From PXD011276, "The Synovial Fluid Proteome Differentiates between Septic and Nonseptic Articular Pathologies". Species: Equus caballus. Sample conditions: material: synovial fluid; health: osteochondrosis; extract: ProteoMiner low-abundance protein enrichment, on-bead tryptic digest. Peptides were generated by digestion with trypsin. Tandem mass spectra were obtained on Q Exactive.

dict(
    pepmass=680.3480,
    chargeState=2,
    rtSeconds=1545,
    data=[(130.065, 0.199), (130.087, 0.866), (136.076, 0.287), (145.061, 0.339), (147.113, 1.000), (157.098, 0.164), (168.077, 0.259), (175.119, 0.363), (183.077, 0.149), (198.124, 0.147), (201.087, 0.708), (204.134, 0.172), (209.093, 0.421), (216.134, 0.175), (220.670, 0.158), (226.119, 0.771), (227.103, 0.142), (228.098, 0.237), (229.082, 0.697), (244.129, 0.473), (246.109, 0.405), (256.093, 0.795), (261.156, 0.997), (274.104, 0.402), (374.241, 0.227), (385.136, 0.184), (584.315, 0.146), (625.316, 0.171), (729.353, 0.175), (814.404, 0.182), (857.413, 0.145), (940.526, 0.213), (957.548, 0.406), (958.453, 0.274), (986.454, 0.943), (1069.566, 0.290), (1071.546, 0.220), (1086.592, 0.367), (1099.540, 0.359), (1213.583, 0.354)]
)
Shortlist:
* (+57.02)-DTEGLRQELNK [0.60]
* D(+57.02)TEGLRQELNK [0.05]
* anything else [0.35]
Positional isomers that this scan does not fully resolve.
Measured neutral mass: 1358.681 Da
Peak identities under the best match: y1 (147.113), y2 (261.156), b8 (986.454), y1-17 (130.087), b2-18 (256.093), y2-17 (244.129), y8 (957.548), a2 (246.109), b2 (274.104), y9 (1086.592), b9 (1099.540), b10 (1213.583), a1 (145.061), y9-17 (1069.566), y3 (374.241), a9 (1071.546), y8-17 (940.526), b3-18 (385.136), b6 (729.353), b7 (857.413)